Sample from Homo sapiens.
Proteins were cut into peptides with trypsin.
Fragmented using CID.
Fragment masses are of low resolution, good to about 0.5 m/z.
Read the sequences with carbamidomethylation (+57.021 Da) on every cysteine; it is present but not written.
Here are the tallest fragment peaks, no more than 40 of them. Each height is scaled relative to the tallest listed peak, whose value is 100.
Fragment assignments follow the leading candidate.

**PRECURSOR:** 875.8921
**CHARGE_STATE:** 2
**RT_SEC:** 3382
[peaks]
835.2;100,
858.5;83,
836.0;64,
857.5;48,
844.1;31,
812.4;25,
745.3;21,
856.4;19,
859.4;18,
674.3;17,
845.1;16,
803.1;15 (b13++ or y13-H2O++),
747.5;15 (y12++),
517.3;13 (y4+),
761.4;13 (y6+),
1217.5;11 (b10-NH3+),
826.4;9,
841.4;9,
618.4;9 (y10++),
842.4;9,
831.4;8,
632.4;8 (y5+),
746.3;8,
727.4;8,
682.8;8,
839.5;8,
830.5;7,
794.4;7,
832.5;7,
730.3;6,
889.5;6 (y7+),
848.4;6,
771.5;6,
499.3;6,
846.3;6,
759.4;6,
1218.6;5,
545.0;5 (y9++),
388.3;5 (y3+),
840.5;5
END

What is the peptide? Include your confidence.
QEEEM[+15.9949]QAKEDELQK - near certain

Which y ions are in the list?
y3, y4, y5, y6, y7, y9, y10 and y12.

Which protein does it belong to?
Myosin-11 (MYH11, P35749), residues 850 to 863.